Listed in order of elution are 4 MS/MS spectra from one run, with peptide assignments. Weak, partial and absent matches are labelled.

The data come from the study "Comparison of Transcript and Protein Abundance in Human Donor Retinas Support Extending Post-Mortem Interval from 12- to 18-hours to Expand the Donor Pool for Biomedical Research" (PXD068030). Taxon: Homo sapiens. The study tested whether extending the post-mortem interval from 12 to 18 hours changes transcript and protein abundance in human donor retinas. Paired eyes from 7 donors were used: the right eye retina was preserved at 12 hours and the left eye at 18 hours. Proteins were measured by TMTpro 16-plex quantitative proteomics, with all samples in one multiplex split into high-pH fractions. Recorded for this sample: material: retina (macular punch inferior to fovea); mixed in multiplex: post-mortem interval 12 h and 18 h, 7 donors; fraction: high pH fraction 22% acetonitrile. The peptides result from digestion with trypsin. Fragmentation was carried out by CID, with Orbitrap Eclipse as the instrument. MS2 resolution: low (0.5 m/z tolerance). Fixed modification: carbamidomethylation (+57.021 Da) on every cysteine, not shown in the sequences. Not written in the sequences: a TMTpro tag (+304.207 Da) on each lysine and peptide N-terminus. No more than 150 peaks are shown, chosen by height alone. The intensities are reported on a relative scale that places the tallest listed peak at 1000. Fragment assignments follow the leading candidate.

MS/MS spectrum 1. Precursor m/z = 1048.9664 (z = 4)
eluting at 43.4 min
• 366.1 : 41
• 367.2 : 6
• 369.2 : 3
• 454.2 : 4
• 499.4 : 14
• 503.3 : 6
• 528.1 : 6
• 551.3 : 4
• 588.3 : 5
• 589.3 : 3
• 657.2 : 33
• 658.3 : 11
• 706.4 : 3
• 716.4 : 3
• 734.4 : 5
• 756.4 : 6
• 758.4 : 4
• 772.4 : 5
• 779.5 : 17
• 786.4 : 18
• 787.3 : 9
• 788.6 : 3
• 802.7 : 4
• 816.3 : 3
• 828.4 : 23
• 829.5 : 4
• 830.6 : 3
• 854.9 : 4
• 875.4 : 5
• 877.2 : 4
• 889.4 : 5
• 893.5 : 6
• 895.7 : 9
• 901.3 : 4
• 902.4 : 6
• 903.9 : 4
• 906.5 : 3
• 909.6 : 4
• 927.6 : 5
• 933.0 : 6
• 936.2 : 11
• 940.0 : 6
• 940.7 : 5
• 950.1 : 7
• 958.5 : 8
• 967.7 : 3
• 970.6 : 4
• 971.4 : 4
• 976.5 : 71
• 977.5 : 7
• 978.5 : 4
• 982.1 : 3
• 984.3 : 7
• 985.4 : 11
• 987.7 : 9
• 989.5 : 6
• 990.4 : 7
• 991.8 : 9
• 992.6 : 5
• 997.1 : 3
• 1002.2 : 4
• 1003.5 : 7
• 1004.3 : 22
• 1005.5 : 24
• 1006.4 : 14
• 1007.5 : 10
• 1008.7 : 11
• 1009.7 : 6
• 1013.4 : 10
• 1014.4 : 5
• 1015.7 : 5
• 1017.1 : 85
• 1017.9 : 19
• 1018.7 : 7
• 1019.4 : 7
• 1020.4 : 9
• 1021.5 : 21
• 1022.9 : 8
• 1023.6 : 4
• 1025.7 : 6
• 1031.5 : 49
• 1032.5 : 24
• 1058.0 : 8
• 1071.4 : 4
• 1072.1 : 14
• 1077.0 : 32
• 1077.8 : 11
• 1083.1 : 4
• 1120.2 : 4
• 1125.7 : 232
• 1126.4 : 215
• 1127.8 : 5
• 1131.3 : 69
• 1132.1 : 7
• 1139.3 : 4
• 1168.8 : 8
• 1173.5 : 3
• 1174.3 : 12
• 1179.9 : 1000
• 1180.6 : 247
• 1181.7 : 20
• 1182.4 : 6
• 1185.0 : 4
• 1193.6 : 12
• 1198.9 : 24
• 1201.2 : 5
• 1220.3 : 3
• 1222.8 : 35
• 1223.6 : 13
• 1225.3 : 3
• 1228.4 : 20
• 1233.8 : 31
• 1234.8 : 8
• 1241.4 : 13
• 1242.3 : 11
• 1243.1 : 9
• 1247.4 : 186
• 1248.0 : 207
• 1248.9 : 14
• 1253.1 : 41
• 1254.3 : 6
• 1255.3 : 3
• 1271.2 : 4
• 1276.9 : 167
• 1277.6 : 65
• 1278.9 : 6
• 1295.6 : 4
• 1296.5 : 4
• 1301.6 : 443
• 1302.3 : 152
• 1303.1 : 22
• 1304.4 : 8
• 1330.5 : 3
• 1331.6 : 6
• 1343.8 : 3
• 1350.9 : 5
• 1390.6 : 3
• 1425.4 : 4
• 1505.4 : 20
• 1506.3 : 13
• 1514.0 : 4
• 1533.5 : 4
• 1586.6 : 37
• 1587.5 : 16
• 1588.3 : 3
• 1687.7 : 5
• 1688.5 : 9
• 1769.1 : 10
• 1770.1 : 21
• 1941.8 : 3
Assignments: -
Likeliest peptide: unassigned

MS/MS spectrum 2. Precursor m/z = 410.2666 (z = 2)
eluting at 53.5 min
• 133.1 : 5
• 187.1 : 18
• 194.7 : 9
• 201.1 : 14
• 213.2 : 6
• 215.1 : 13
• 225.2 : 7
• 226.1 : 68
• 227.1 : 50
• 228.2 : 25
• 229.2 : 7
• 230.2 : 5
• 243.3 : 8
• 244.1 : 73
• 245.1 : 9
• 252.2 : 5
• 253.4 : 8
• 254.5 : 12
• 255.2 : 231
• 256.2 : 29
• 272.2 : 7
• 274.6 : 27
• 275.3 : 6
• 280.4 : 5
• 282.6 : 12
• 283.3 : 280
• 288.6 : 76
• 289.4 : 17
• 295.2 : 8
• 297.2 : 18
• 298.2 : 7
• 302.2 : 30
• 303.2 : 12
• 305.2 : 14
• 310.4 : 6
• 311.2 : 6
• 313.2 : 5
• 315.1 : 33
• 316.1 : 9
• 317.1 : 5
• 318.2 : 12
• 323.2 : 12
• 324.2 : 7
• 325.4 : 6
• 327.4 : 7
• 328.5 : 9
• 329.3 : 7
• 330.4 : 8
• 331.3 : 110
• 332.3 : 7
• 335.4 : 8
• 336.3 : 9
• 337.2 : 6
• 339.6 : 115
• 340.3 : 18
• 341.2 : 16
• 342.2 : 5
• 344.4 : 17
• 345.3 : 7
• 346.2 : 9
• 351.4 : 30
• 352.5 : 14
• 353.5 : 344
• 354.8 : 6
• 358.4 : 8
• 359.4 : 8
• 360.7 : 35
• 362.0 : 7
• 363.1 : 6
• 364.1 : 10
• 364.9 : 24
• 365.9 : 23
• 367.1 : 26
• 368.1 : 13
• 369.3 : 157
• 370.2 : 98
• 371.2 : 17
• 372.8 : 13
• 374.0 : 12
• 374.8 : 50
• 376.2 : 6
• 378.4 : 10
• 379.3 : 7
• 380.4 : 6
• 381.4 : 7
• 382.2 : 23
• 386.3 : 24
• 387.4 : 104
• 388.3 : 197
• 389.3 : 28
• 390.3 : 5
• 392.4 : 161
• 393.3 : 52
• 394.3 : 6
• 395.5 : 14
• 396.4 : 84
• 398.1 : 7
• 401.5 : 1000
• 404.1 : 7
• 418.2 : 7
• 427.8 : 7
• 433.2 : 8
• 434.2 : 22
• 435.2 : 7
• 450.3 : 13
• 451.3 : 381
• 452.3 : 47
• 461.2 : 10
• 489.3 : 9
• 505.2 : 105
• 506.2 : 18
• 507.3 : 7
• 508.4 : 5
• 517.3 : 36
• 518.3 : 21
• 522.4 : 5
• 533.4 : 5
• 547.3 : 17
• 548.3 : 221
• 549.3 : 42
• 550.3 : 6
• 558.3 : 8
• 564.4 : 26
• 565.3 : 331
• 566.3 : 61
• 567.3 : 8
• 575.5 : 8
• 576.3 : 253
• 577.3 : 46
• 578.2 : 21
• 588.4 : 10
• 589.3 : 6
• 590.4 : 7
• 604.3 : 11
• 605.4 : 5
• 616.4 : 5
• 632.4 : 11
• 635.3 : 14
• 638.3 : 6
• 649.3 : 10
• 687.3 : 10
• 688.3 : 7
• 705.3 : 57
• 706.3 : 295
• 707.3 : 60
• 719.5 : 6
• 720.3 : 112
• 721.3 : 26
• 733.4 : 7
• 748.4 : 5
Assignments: -
Likeliest peptide: no peptide assigned

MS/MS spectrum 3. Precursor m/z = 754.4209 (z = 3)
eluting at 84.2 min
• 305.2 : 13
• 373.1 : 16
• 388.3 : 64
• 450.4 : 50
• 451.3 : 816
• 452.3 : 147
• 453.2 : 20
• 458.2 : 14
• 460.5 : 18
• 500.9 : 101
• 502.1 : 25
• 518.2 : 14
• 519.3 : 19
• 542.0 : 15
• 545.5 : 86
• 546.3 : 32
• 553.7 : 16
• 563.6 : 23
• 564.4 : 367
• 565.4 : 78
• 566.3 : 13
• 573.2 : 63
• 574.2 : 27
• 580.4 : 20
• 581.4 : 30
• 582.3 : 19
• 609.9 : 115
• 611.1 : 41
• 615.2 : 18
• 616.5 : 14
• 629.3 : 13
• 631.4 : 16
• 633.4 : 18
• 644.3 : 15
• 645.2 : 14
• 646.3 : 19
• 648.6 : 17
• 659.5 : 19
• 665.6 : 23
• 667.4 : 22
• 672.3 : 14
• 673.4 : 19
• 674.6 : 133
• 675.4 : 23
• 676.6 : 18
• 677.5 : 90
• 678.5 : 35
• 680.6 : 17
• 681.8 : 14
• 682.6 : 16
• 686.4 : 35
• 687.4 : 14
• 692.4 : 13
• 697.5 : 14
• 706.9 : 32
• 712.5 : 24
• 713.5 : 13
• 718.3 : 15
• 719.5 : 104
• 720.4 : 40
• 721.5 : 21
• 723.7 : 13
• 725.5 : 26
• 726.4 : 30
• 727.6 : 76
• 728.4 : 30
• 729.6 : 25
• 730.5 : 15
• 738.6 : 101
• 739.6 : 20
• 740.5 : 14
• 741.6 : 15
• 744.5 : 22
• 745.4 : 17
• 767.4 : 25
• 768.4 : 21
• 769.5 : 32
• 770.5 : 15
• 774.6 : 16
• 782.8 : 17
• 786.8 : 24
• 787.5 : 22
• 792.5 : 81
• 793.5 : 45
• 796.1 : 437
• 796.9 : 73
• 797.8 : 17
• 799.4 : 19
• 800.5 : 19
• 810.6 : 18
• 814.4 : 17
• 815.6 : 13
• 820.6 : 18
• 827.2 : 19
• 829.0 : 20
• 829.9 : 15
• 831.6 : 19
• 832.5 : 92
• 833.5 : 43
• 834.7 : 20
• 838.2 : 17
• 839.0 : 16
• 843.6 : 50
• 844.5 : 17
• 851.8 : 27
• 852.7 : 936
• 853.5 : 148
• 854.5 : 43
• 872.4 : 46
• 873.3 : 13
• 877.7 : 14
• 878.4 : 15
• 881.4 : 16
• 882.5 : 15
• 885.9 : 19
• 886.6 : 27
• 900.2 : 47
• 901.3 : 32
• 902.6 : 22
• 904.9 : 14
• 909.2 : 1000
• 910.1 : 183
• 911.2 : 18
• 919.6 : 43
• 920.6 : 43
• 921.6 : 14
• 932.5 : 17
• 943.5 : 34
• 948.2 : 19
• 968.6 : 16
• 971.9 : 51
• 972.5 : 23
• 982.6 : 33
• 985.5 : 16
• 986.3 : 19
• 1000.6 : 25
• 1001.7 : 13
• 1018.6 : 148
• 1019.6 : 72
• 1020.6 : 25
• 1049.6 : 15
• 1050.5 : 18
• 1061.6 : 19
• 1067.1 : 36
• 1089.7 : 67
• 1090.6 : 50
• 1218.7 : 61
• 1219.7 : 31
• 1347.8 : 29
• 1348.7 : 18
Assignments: -
Likeliest peptide: no reliable match

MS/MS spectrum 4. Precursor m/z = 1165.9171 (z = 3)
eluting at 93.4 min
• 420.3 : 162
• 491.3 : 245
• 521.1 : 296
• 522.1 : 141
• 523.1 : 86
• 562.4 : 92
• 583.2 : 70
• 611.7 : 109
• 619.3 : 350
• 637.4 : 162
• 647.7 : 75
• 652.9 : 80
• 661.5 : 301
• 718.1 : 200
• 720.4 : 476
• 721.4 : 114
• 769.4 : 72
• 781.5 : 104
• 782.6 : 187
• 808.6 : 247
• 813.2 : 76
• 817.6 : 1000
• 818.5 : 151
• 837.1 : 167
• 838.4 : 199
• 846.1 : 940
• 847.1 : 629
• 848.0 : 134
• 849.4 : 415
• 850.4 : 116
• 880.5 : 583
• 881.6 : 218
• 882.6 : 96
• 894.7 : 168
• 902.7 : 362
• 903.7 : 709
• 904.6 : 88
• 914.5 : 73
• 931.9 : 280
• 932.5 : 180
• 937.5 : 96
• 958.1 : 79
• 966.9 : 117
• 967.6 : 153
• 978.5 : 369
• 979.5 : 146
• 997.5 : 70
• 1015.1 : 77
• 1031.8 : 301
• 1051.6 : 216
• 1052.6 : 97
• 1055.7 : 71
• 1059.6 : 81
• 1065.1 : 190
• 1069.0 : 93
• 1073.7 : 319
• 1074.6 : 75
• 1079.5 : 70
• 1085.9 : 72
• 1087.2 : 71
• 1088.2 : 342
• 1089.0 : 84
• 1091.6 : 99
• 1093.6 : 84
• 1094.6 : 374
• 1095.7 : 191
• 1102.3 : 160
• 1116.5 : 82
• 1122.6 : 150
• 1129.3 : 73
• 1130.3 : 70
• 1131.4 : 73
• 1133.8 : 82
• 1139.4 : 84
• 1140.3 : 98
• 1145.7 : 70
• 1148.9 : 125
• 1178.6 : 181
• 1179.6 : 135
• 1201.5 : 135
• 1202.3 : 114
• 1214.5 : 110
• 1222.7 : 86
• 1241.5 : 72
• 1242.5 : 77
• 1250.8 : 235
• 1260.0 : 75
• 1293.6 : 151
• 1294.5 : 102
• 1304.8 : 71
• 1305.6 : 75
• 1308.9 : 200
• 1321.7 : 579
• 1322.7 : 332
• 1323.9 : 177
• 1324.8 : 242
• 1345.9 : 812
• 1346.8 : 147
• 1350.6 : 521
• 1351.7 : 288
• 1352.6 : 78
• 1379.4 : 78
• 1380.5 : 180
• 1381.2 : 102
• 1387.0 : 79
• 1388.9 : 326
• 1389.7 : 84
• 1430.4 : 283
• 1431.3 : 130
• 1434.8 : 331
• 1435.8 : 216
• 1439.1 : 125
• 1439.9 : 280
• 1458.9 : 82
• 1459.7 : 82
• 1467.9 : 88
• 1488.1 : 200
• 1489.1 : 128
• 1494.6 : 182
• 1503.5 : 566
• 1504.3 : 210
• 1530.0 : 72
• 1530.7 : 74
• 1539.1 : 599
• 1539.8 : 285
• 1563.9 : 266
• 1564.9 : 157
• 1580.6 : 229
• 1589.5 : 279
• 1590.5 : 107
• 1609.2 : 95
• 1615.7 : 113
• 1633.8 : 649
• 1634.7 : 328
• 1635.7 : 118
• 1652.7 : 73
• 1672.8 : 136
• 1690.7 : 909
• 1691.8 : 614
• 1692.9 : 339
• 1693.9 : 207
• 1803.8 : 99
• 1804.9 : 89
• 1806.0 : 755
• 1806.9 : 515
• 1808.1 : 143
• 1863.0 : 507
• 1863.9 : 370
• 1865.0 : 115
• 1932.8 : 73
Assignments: -
Likeliest peptide: not identified